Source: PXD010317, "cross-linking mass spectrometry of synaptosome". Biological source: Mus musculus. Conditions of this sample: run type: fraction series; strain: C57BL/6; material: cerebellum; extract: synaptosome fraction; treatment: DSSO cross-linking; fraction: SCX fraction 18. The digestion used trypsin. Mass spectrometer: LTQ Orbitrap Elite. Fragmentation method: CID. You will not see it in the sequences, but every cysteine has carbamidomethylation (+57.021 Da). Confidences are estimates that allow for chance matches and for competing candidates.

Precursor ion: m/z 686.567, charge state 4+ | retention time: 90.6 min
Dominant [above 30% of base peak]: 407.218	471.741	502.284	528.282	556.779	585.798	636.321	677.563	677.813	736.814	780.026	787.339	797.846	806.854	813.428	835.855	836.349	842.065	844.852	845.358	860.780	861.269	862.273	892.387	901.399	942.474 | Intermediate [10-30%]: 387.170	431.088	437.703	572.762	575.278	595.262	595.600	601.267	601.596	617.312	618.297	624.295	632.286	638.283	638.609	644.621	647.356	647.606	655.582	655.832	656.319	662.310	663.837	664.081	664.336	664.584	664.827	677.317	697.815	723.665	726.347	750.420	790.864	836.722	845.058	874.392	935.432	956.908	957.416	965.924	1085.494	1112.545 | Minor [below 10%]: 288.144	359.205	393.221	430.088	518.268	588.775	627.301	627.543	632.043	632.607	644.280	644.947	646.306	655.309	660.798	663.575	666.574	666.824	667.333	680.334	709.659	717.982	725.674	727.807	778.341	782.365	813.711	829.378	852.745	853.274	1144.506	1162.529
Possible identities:
* LSRMEPVELDTPGHFCPDSPESSR (0.90)
Modifications: only the fixed ones
Monoisotopic mass: 2742.2378 Da
Intensity explained: 43%
Cleavages seen: 10 of 23
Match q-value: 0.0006
Residues the ladder does not order: L1-E5, P6-V7, P12-C16, P20-R24
Annotation:
575.278: y5
288.144: y5^2+
662.310: y6
874.392: y8
437.703: y8^2+
736.814: y13^2+
787.339: y14^2+
844.852: y15^2+
901.399: y16^2+
601.267: y16^3+
965.924: y17^2+
644.280: y17^3+
709.659: y19^3+
617.312: b5
813.428: b7
407.218: b7^2+
942.474: b8
471.741: b8^2+
528.282: b9^2+
585.798: b10^2+
636.321: b11^2+
935.432: b16^2+
656.319: b17^3+
723.665: b19^3+
727.807: y13-H2O^2+
778.341: y14-H2O^2+
835.855: y15-H2O^2+
836.349: y15-NH3^2+
892.387: y16-H2O^2+
956.908: y17-H2O^2+
957.416: y17-NH3^2+
601.596: y16^3+ isotope
845.358: y15^2+ isotope